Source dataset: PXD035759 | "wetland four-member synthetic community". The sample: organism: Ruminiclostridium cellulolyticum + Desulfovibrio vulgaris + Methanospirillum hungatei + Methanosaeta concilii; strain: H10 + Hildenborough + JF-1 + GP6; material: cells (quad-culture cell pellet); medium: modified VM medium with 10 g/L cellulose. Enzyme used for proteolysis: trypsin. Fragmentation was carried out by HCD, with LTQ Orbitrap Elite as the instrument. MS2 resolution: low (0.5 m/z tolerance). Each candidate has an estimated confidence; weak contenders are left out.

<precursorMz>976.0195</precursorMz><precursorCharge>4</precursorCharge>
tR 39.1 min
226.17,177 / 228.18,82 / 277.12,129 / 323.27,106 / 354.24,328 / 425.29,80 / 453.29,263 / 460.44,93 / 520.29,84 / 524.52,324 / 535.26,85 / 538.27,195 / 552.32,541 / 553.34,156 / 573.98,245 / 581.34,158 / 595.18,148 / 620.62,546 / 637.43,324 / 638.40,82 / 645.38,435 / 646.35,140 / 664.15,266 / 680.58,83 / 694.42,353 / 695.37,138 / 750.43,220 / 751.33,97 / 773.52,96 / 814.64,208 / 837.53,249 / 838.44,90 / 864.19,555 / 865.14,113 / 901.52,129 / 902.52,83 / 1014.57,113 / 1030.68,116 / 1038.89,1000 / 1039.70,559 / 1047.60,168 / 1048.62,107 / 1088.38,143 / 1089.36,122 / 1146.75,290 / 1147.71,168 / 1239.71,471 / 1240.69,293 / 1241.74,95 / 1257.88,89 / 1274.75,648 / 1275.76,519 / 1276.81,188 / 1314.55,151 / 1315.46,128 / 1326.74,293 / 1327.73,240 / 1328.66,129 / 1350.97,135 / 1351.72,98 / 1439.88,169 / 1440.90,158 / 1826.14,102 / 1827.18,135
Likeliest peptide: IPLNQQPQQVQPQQVVPPQSQVISPQIQQPQGSEK
Confidence in the match: fairly high
Elemental formula: C170H278N50O55; Theoretical neutral mass: 3900.0494 Da; Bond coverage: 15 of 34; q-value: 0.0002; Source protein: Transcription termination factor Rho (rho, B8I1N0); Protein's organism: Ruminiclostridium cellulolyticum
Annotation:
- 645.38: y6+
- 323.27: y6++
- 901.52: y8+
- 1014.57: y9+
- 1239.71: y11+
- 620.62: y11++
- 1326.74: y12+
- 664.15: y12++
- 1439.88: y13+
- 1038.89: y19++
- 1088.38: y20++
- 1314.55: y24++
- 694.42: b6+
- 460.44: b8++
- 1047.60: b9+
- 524.52: b9++
- 1146.75: b10+
- 573.98: b10++
- 1274.75: b11+
- 750.43: b13++
- 814.64: b14++
- 864.19: b15++
- 1826.14: b16+
- 773.52: y7+ or b7-H2O+
- 646.35: y6+ M+1
- 695.37: b6+ M+1
- 1048.62: b9+ M+1
- 1147.71: b10+ M+1
- 1240.69: y11+ M+1
- 1275.76: b11+ M+1
- 1327.73: y12+ M+1
- 1440.90: y13+ M+1
- 1827.18: b16+ M+1